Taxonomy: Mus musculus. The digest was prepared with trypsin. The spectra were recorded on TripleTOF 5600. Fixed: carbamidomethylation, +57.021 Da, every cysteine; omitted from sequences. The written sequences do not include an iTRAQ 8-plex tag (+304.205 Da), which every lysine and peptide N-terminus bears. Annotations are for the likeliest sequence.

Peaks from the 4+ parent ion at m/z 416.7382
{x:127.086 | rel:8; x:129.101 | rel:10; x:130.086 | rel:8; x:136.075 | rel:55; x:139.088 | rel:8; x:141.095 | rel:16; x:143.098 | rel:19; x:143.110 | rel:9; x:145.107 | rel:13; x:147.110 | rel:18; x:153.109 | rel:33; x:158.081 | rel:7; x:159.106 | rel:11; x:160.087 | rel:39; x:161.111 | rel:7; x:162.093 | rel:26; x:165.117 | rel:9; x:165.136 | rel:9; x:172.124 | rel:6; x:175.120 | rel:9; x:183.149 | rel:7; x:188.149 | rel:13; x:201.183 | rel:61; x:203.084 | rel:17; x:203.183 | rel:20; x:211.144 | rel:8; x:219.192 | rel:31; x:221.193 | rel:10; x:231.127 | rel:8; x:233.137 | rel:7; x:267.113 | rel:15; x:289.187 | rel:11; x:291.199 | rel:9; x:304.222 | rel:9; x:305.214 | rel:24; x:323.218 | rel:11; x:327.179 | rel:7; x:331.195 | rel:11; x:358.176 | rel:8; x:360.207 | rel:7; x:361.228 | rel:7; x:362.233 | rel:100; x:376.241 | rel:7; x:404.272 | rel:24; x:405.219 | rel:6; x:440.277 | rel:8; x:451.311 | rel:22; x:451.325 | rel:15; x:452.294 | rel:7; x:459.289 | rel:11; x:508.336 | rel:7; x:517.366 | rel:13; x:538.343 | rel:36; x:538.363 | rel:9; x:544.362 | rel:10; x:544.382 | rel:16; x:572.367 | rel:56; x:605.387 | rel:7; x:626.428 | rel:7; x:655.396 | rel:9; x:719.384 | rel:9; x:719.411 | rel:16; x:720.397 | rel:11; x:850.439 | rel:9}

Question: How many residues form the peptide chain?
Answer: Length: 9 residues.

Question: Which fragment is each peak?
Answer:
m/z 362.233: b1
m/z 572.367: b3
m/z 136.075: imm(Y)
m/z 538.343: y2
m/z 305.214: whole tag
m/z 719.411: b4
m/z 544.382: a3
m/z 451.325: y1
m/z 459.289: b2
m/z 850.439: b5
m/z 358.176: internal-PLM[Oxidation]

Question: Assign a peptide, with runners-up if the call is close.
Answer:
  GPLM[Oxidation]MYISK, very strong, 98%

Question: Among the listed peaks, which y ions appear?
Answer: y1 and y2.

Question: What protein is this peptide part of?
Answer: Elongation factor 2 (Eef2, P58252), residues 392 to 400.

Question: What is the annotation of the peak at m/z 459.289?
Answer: m/z 459.289: b2, the first 2 residues (GP), charge 1+.

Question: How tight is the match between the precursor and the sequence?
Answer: That is an error of -3.7 ppm, since the calculated m/z is 416.7397.